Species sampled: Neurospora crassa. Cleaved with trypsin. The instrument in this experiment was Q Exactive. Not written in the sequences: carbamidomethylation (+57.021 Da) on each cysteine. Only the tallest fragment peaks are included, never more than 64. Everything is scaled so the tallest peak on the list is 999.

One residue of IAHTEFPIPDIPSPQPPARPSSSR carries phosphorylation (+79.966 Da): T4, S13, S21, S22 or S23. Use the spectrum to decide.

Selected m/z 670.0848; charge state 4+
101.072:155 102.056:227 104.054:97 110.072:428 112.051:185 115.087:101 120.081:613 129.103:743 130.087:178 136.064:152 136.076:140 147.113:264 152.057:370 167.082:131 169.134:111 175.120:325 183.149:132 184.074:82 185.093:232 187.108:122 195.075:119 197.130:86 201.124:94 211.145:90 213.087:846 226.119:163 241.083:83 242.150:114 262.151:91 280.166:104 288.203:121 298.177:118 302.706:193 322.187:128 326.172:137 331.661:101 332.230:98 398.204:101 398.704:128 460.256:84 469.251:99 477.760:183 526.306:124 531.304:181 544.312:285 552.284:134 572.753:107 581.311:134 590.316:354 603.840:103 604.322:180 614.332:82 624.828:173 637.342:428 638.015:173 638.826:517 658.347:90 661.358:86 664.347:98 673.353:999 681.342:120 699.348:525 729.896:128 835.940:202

The modification is on S13: IAHTEFPIPDIPS[+79.9663]PQPPARPSSSR. Ion evidence (y9^2 at 477.760 and y11^2 at 590.316) fits S13, not S21. When tested against b7^2 at 398.704 and b6 at 699.348, the placement at S13 holds and the placement at T4 does not. The site that agrees with y9^2 at 477.760 and y11^2 at 590.316 is S13 and not S22.

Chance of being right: 0.99
Assignments: 673.353 -> y13-98^2; 120.081 -> immonium F; 699.348 -> b6; 110.072 -> immonium H; 590.316 -> y11^2; 175.120 -> y1; 102.056 -> immonium E; 835.940 -> y16-98^2; 477.760 -> y9^2; 624.828 -> y12-98^2; 101.072 -> immonium Q; 326.172 -> IPD internal; 552.284 -> b5; 581.311 -> y11-18^2; 398.704 -> b7^2; 322.187 -> b3; 729.896 -> y14-98^2; 681.342 -> b6-18; 469.251 -> y9-17^2; 262.151 -> y2